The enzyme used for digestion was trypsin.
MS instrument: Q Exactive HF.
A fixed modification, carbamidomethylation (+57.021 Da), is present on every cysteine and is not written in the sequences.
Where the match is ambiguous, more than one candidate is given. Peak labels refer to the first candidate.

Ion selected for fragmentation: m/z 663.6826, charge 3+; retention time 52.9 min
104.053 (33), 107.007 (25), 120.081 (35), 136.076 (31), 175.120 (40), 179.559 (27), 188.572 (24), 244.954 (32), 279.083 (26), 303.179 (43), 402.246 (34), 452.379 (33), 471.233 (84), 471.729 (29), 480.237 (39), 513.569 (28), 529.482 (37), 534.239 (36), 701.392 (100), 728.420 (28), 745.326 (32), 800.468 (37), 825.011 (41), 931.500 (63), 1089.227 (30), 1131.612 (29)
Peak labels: 104.053 [immonium M], 175.120 [y1], 279.083 [b2], 303.179 [y3], 402.246 [y4], 534.239 [b5], 701.392 [y7], 745.326 [b7], 800.468 [y8], 931.500 [y9], 1131.612 [y11]
Match: M[Oxidation]MAIAPNLTVMVGELVGAR
Reliability: weak, 50%
Other candidates: MM[Oxidation]AIAPNLTVMVGELVGAR - weak, 45%
The fragments leave the site open.